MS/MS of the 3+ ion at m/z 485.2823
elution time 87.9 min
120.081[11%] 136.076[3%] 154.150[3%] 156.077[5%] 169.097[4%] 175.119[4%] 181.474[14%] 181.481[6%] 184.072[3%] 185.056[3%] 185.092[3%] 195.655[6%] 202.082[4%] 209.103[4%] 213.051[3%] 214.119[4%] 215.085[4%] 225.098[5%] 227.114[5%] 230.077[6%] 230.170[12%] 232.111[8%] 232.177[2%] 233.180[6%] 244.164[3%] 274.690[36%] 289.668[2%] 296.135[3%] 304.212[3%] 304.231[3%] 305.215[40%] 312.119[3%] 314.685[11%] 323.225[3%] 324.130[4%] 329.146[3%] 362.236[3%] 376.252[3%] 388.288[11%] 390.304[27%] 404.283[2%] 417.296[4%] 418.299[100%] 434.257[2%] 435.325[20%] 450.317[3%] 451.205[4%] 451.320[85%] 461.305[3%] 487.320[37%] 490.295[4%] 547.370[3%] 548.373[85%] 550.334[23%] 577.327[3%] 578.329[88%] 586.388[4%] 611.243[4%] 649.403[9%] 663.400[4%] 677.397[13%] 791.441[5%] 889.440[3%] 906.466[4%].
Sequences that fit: {"[TMTpro]-LC[Carbamidomethyl]VNDPK[TMTpro]": 0.99}
Modifications: a TMTpro tag on the N-terminus, carbamidomethylation on C2 and a TMTpro tag on K7 | Chemical formula: C51[13C]14H110N12[15N]4O18S | Protein: Plexin-A1 (Plxna1, P70206) | Residues: 283-289 | Species: Mus musculus | Order not fixed by the main ion series: none
Peak identities:
120.081[11%] [unassigned] 136.076[3%] [unassigned] 154.150[3%] [unassigned] 156.077[5%] [unassigned] 169.097[4%] [unassigned] 175.119[4%] [unassigned] 181.474[14%] [unassigned] 181.481[6%] [unassigned] 184.072[3%] [unassigned] 185.056[3%] [unassigned] 185.092[3%] [unassigned] 195.655[6%] [unassigned] 202.082[4%] [internal ND-CO] 209.103[4%] [unassigned] 213.051[3%] [unassigned] 214.119[4%] [internal VN] 215.085[4%] [unassigned] 225.098[5%] [unassigned] 227.114[5%] [unassigned] 230.077[6%] [internal ND] 230.170[12%] [unassigned] 232.111[8%] [unassigned] 232.177[2%] [unassigned] 233.180[6%] [unassigned] 244.164[3%] [unassigned] 274.690[36%] [y(2)++] 289.668[2%] [unassigned] 296.135[3%] [unassigned] 304.212[3%] [unassigned] 304.231[3%] [unassigned] 305.215[40%] [cleaved tag] 312.119[3%] [unassigned] 314.685[11%] [unassigned] 323.225[3%] [unassigned] 324.130[4%] [unassigned] 329.146[3%] [internal VND] 362.236[3%] [unassigned] 376.252[3%] [unassigned] 388.288[11%] [unassigned] 390.304[27%] [a(1)] 404.283[2%] [unassigned] 417.296[4%] [unassigned] 418.299[100%] [b(1)] 434.257[2%] [unassigned] 435.325[20%] [unassigned] 450.317[3%] [unassigned] 451.205[4%] [unassigned] 451.320[85%] [y(1)] 461.305[3%] [unassigned] 487.320[37%] [unassigned] 490.295[4%] [unassigned] 547.370[3%] [unassigned] 548.373[85%] [y(2)] 550.334[23%] [a(2)] 577.327[3%] [unassigned] 578.329[88%] [b(2)] 586.388[4%] [unassigned] 611.243[4%] [unassigned] 649.403[9%] [a(3)] 663.400[4%] [y(3)] 677.397[13%] [b(3)] 791.441[5%] [b(4)] 889.440[3%] [b(5)-NH3] 906.466[4%] [b(5)].

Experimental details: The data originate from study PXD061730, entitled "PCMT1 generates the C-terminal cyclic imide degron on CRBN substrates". Species listed for the study: Homo sapiens and Mus musculus. Digestion protease: trypsin. Acquisition: HCD on Orbitrap Eclipse.